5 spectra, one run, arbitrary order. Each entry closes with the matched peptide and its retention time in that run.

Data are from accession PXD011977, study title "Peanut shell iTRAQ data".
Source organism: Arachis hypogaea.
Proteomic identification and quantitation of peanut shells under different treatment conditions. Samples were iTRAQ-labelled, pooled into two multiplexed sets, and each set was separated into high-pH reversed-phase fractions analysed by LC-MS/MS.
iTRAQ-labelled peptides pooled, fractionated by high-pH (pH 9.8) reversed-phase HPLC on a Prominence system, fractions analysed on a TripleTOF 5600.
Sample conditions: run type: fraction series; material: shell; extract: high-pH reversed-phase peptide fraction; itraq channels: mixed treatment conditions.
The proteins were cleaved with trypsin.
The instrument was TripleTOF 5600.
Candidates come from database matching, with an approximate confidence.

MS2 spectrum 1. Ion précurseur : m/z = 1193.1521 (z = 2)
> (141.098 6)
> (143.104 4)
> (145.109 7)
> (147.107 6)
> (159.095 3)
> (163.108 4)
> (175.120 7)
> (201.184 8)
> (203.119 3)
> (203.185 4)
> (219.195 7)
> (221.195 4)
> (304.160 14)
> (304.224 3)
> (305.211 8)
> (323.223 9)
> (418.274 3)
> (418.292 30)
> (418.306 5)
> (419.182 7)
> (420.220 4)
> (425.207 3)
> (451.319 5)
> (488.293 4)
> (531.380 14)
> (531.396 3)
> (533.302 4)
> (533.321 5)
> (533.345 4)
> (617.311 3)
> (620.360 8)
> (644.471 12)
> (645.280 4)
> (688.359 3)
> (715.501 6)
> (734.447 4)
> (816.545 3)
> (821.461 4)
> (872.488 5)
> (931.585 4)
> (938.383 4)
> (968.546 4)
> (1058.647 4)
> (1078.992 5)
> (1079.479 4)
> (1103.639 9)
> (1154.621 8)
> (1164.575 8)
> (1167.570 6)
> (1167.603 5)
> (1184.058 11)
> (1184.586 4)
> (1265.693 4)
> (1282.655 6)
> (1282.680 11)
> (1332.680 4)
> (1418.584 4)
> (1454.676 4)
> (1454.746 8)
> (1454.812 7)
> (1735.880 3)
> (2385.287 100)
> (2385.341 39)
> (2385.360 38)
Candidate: (+304.21)-IILATDGDQPGQALAEELAR, 99%
Assignments: 2385.287 [precursor], 418.292 [b1], 531.380 [b2], 644.471 [b3], 1282.680 [y12], 1103.639 [b8], 1454.746 [y14], 1154.621 [y11], 175.120 [y1], 715.501 [b4], 872.488 [y8], 931.585 [b6], 688.359 [y6], 816.545 [b5]
Retention time: 44.0 min

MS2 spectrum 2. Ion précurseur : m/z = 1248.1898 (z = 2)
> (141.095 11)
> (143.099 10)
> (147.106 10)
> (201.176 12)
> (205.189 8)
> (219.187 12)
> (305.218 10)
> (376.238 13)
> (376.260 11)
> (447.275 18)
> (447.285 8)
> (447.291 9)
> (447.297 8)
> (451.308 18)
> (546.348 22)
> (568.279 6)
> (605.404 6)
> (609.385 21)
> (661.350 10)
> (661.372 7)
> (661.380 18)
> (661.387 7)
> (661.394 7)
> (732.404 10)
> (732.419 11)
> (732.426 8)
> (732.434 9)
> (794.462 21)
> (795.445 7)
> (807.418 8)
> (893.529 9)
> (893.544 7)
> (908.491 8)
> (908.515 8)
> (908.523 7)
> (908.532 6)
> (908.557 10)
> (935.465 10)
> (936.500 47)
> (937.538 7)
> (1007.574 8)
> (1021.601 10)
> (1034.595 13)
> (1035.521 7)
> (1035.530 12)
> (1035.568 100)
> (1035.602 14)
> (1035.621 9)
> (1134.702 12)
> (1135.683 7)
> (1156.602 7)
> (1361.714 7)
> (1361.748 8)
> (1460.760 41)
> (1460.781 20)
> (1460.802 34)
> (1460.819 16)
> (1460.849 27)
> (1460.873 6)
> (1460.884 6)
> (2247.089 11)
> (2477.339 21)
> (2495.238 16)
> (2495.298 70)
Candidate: (+304.21)-AAVDAGFVPNDLQVGQTGK(+304.21), 99%
Assignments: 1035.568 [b8], 936.500 [b7], 1460.802 [y11], 546.348 [b3], 609.385 [y3], 794.462 [y5], 661.380 [b4], 732.419 [b5], 1021.601 [y7], 893.529 [y6], 447.285 [b2], 1007.574 [a8], 908.515 [a7], 1361.714 [b11]
Retention time: 25.7 min

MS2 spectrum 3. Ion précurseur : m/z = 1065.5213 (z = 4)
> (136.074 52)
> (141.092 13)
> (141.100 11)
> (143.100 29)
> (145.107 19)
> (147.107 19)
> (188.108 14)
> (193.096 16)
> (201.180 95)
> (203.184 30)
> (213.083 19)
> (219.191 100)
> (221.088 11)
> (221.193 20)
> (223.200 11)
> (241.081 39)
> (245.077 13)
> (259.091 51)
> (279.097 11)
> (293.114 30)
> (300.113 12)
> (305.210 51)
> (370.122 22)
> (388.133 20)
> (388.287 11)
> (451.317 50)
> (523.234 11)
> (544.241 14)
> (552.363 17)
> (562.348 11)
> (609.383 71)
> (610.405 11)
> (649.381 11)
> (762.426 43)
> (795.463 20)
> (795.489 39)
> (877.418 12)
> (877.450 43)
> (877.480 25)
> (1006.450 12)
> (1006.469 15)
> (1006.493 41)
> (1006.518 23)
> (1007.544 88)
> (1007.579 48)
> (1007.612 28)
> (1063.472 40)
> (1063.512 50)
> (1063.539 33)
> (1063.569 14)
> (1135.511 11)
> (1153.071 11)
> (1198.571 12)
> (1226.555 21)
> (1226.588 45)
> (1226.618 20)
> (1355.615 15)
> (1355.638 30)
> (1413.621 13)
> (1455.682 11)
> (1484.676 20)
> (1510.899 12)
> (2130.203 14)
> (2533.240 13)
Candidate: (+42.01)-GETK(+304.21)DEGYEEELLDYEEEDEK(+304.21)APDSVGTK(+304.21), 99%
Assignments: 609.383 [y3], 136.074 [imm Y], 305.210 [whole tag], 1063.512 [b7], 451.317 [y1], 1007.579 [y7], 1226.588 [b8], 877.450 [b5], 762.426 [b4], 1006.493 [b6], 795.489 [y5], 1355.638 [b9], 370.122 [internal-EEE-H2O], 388.133 [internal-EEE], 1484.676 [b10], 552.363 [y2], 2533.240 [y17], 1510.899 [y9], 1153.071 [y15^2], 649.381 [internal-TK(+304.21)D]
Retention time: 28.8 min

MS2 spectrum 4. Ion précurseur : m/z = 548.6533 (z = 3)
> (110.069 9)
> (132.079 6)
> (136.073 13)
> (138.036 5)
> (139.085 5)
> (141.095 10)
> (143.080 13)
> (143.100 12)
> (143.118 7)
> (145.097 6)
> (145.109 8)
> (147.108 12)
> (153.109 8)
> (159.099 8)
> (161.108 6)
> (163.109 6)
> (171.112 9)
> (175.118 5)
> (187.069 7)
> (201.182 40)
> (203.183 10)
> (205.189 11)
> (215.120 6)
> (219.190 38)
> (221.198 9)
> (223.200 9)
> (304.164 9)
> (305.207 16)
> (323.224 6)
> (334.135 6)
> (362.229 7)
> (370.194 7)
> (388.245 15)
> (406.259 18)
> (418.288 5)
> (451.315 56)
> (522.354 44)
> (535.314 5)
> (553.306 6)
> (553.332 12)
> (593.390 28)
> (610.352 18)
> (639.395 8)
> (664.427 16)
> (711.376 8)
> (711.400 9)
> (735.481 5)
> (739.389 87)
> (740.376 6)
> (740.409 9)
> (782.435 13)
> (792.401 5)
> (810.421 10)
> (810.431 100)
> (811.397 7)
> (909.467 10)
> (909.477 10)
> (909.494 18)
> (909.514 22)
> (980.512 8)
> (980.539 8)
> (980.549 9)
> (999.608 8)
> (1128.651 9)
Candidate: (+304.21)-TFGEAVAAAAK(+304.21), 99%
Assignments: 810.431 [b5], 739.389 [b4], 451.315 [y1], 522.354 [y2], 593.390 [y3], 610.352 [b3], 909.494 [b6], 406.259 [b1], 664.427 [y4], 143.080 [internal-AA], 782.435 [a5], 553.332 [b2], 711.400 [a4], 171.112 [internal-AV], 980.539 [b7], 143.118 [internal-AV-CO], 187.069 [internal-GE], 535.314 [b2-H2O]
Retention time: 19.2 min

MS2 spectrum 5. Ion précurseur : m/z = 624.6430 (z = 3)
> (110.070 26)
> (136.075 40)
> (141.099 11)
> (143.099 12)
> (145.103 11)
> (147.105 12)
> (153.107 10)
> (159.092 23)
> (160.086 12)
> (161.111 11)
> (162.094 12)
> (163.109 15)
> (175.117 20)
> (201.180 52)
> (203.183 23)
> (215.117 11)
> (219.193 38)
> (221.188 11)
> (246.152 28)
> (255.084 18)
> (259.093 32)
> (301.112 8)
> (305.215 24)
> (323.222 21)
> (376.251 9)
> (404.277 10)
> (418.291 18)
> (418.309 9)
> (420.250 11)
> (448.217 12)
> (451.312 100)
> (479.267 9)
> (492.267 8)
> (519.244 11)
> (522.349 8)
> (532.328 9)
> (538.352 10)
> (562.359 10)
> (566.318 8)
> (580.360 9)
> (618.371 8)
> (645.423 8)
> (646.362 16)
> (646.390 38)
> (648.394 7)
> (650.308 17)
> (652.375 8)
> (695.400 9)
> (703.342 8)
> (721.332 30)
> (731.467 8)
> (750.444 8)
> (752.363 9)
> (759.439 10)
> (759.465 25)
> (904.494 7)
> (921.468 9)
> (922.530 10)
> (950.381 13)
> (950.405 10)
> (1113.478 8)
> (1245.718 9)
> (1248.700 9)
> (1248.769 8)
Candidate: (+304.21)-LNNLYNDAMASDAR, 99%
Assignments: 136.075 [imm Y], 646.390 [b3], 721.332 [y7], 246.152 [y2], 759.465 [b4], 305.215 [whole tag], 175.117 [y1], 418.291 [b1], 448.217 [y4], 519.244 [y5], 922.530 [b5], 950.405 [y9], 1113.478 [y10], 731.467 [a4], 301.112 [internal-NDA]
Retention time: 28.1 min